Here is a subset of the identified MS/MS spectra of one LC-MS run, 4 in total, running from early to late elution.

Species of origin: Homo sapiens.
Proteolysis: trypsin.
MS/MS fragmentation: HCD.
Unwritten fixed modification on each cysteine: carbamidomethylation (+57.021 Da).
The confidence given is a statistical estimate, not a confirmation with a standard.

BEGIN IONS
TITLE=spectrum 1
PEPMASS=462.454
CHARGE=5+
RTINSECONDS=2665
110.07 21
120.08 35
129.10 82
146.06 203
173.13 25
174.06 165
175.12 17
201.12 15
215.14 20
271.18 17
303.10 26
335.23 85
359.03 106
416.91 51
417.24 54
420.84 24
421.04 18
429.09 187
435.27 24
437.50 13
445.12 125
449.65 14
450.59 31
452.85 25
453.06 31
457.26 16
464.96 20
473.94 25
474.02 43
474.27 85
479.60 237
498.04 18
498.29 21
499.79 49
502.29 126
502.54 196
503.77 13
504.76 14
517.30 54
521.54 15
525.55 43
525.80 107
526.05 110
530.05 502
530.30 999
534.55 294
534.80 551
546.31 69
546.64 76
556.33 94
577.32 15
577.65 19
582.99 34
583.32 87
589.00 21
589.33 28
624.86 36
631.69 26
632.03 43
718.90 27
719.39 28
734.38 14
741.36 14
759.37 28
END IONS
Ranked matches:
* (+42.01)-MELKQSLSTHLEAEKPLRR (99%)
Formula: C99H170N30O31S; Monoisotopic mass: 2307.2369 Da; Matched intensity: 27%; Taxon: Homo sapiens; Measured neutral mass: 2307.234 Da
What each peak is: y12^3 479.60 | a1 146.06 | b1 174.06 | y9^2 556.33 | y5^2 335.23 | y14^3 13C 546.64 | y14^3 546.31 | y13^3 517.30 | y10^3 13C 417.24 | y10^3 416.91 | y8^2 499.79 | y16^3 13C 632.03 | y10^2 624.86 | y11^3 450.59 | b6 759.37 | y15^3 13C 589.33 | y12^2 13C 719.39 | y12^2 718.90 | b2 303.10 | y16^3 631.69 | y7^2 435.27 | y15^3 589.00 | H immonium 110.07 | y4^2 271.18 | y1 175.12 | b6-18 741.36

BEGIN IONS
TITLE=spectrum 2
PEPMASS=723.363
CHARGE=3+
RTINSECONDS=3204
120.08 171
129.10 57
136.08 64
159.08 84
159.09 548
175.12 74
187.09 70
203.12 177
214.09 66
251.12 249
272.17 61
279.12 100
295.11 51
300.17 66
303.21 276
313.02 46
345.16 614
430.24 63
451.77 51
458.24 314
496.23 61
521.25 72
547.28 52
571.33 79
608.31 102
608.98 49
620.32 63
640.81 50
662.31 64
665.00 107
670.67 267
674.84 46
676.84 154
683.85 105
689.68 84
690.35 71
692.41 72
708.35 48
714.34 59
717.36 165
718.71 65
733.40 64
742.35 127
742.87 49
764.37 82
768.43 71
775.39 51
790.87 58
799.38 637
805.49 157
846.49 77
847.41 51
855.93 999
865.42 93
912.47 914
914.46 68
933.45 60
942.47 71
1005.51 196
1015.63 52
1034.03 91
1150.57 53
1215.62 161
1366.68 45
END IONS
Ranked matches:
* TGWLINMHPTEILDEDKR (99%)
Formula: C95H150N26O30S; Monoisotopic mass: 2167.0732 Da; Matched intensity: 68%; Taxon: Homo sapiens; Measured neutral mass: 2167.067 Da
What each peak is: y14^2 855.93 | y15^2 912.47 | y13^2 799.38 | b3 345.16 | W immonium 159.09 | b4 458.24 | y2 303.21 | y16^3 670.67 | y16^2 1005.51 | parent-18^3 717.36 | y10 1215.62 | y11^2 676.84 | y10^2 608.31 | y17^3 689.68 | b2 159.08 | b5 571.33 | y1 175.12 | internal WL 300.17 | y5 662.31 | a4 430.24 | internal WL-28 272.17 | internal INMH 496.23 | b16^2 933.45 | y13-17^2 790.87 | y4 547.28 | y14-17^2 847.41 | y6 775.39 | b11^2 640.81

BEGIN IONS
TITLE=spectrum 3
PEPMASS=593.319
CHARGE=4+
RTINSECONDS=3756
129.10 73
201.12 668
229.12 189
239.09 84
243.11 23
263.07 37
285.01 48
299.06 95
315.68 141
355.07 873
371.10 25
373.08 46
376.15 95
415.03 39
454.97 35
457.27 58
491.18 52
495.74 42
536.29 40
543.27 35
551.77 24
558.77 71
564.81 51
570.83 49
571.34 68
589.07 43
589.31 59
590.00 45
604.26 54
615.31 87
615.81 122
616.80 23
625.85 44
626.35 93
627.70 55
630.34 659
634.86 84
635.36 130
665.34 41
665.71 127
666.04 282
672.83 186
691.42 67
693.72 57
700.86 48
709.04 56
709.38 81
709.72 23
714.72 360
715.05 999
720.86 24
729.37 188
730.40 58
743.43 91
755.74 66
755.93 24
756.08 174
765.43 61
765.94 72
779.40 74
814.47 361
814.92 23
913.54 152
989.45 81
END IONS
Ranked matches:
* DIM(+15.99)DLKQELQNLVAIPEKEK (99%)
Formula: C103H176N26O35S; Monoisotopic mass: 2369.2512 Da; Matched intensity: 55%; Taxon: Homo sapiens; Measured neutral mass: 2369.247 Da
What each peak is: a2 201.12 | y5 630.34 | y7 814.47 | y18^3 714.72 | y17^3 13C 666.04 | b2 229.12 | b12^2 729.37 | b11^2 672.83 | y8 913.54 | y5^2 315.68 | y11^2 13C 635.36 | y17^3 665.71 | b10^2 615.81 | b3 376.15 | y11-17^2 626.35 | y6 743.43 | y11^2 634.86 | y1-18 129.10 | y10^2 13C 571.34 | y8^2 457.27 | b5 604.26 | b4 491.18 | y10^2 570.83 | y11-18^2 625.85 | parent-17^4 589.07 | y18^4 536.29 | internal M(+15.99)D 263.07 | b12-17^2 720.86 | y13^2 755.93 | b9^2 551.77 | internal QN 243.11

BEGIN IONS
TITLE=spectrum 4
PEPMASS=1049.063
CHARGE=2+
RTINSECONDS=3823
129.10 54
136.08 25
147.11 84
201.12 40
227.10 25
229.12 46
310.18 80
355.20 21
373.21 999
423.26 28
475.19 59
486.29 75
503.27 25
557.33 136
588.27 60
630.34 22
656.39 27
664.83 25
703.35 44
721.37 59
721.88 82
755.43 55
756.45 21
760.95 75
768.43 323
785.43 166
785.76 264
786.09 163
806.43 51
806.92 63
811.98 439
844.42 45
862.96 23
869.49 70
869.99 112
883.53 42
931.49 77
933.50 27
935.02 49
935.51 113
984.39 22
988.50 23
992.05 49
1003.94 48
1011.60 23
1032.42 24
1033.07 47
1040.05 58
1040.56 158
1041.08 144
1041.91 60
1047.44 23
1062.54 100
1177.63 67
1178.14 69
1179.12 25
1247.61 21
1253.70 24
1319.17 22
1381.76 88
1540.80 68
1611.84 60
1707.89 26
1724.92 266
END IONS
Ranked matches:
* DIMDLKQELQNLVAIPEK (99%)
Formula: C92H157N23O30S; Monoisotopic mass: 2096.1187 Da; Matched intensity: 60%; Taxon: Homo sapiens; Measured neutral mass: 2096.111 Da
What each peak is: y3 373.21 | y14^2 811.98 | b15 1724.92 | parent-17^2 1040.56 | y5 557.33 | y15^2 13C 869.99 | y12 1381.76 | y1 147.11 | b12^2 13C 721.88 | y4 486.29 | y15^2 869.49 | b13 1540.80 | b5 588.27 | b14 1611.84 | b12^2 721.37 | b4 475.19 | parent-18^2 1040.05 | y13^2 755.43 | y1-18 129.10 | b14^2 806.43 | y16^2 935.02 | b2 229.12 | b7 844.42 | y8 883.53 | a2 201.12 | y6 656.39 | b15-17 1707.89 | internal PE 227.10 | b11^2 664.83 | y11 1253.70 | y9 1011.60 | b15^2 862.96 | y3-18 355.20